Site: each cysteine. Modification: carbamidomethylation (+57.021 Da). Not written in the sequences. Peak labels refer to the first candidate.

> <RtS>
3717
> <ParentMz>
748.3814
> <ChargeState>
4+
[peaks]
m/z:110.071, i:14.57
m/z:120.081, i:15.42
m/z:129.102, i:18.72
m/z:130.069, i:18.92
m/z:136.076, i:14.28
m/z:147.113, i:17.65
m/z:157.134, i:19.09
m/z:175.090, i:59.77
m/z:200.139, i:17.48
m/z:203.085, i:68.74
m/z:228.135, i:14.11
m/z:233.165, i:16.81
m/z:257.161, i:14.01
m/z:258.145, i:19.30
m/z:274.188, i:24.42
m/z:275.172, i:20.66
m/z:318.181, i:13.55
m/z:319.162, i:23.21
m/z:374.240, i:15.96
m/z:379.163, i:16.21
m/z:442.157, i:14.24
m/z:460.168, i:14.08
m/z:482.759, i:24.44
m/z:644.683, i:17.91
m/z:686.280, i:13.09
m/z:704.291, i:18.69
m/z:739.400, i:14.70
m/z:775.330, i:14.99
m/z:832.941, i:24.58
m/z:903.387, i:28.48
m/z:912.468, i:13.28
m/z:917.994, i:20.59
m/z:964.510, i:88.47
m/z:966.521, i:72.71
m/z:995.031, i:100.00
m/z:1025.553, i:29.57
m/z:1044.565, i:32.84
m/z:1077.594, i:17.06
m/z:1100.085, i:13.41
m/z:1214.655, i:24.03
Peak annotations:
147.113	y1 +K
275.172	y2 +Q
374.240	y3 +V
739.400	y6 +TTY
964.510	y8 +PQ
482.759	y8++
1077.594	y9 +L
1214.655	y10 +H
832.941	y14++
917.994	y16++ +GI
966.521	y17++ +P
644.683	y17+++
995.031	y18++ +G
1044.565	y19++ +V
203.085	b2 +MA
704.291	b7
775.330	b8 +A
903.387	b9 +Q
129.102	y1-H2O
257.161	y2-H2O
258.145	y2-NH3
1100.085	y20-NH3++
686.280	b7-H2O
175.090	a2
200.139	internal QV-CO
228.135	internal QV
110.071	immonium H
136.076	immonium Y
Top hit: MAIDGDTAQVGPGIAEHLHLPQTTYVQK
Posterior probability: 99%
Alternatives: none
Mods: none | Formula: C131H208N36O42S | Theoretical neutral mass: 2989.4968 Da | Explained intensity: 79% | Backbone bonds with an ion: 15 of 27 | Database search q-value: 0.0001 | From protein: Electron transfer flavoprotein small subunit (GQ588_09505, A0A857DJG6) | Location: 119-146 | Species: Dehalobacter restrictus | Precursor neutral mass: 2989.496 Da

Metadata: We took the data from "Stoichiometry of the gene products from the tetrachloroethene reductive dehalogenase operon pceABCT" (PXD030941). The sample is from Dehalobacter restrictus. The peptides come from proteins digested with trypsin. The measurements used Orbitrap Exploris 480 as the mass spectrometer and HCD for fragmentation.